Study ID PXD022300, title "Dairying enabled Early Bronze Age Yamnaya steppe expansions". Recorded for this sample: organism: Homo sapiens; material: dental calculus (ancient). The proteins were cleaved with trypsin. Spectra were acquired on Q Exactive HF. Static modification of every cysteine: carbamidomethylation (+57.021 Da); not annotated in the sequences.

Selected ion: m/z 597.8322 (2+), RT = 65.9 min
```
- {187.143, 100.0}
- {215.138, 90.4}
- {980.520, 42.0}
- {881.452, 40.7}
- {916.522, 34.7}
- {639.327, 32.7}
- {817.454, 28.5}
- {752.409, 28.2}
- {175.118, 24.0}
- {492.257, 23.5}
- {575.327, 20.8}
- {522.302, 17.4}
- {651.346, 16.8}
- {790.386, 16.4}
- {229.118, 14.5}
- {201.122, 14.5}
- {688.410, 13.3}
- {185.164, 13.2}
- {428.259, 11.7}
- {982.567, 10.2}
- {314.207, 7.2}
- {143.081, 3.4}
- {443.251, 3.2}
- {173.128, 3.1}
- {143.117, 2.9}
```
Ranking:
#1 TLVELFGLM(ox)R, confident, 99%
Formula: C54H91N13O15S; Calculated mass: 1193.6478 Da; Precursor error: +1.7 ppm; Backbone bonds with an ion: 6 of 9; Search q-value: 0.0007; Measured neutral mass: 1193.650 Da; Residues the ladder does not order: T1-L2, G7-M9
Labelled peaks:
y1	175.118
a2	187.143
VE-CO internal	201.122
b2	215.138
VE internal	229.118
b3	314.207
y4-CH4SO	428.259
b4	443.251
y4	492.257
y5-CH4SO	575.327
y5	639.327
y6-CH4SO	688.410
y6	752.409
y7-CH4SO	817.454
y7	881.452
y8-CH4SO	916.522
y8	980.520